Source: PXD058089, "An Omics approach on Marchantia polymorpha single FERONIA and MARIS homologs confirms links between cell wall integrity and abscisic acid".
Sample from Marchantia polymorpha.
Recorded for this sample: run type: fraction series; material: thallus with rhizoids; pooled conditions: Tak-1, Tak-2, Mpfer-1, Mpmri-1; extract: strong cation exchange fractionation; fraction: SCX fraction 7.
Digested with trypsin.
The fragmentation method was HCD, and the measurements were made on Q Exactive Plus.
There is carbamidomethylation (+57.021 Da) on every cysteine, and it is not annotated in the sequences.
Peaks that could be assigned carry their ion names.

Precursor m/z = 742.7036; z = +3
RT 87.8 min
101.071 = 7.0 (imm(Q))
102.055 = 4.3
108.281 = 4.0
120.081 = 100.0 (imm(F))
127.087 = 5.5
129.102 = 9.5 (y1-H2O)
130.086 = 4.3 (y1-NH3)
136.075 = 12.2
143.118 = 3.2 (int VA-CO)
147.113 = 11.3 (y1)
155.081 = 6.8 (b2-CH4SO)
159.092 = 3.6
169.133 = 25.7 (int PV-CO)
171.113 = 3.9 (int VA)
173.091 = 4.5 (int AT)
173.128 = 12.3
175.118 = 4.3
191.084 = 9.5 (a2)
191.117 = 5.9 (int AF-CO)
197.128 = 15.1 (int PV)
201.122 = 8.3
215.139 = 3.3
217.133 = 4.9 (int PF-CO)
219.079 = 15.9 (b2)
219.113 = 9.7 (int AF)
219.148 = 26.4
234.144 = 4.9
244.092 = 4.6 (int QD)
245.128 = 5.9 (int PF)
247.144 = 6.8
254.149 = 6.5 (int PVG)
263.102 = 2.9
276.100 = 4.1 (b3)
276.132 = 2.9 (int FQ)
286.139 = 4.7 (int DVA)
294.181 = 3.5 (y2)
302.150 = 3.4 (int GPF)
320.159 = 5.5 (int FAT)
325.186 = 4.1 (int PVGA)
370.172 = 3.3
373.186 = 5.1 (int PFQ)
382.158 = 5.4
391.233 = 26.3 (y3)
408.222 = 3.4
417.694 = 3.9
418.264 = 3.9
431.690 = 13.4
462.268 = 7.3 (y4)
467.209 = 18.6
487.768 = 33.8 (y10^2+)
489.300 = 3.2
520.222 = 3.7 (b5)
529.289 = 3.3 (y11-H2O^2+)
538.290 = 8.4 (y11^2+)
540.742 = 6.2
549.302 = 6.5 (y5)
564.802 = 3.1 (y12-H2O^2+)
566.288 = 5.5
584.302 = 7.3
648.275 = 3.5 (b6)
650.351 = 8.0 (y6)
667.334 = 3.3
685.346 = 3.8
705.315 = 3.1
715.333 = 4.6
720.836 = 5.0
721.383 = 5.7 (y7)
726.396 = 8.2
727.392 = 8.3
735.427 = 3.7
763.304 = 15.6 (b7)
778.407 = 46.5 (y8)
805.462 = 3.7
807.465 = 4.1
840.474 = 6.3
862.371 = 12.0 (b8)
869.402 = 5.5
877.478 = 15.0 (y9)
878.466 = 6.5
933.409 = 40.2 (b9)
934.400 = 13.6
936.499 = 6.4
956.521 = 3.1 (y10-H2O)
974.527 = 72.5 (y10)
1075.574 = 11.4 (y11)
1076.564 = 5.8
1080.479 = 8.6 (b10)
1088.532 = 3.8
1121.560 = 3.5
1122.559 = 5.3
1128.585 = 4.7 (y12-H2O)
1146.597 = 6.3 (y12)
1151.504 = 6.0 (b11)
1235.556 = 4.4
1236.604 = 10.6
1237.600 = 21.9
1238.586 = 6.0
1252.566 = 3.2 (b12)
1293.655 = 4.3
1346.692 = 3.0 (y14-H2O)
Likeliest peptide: M[Oxidation]AGPFQDVAFATPVGATSAPFK
P(correct): 0.99
Other possibilities: -
Calculated monoisotopic mass: 2225.0827 Da | Precursor error: +2.8 ppm | Share of listed intensity explained: 67% | Bond coverage: 19 of 21 | Protein: Peptidyl-prolyl cis-trans isomerase (AXG93_1502s1110, A0A176WEJ2) | Position in protein: 109-130 | Species: Marchantia polymorpha | Residues whose order the peaks leave open: M1-A2, P4-F5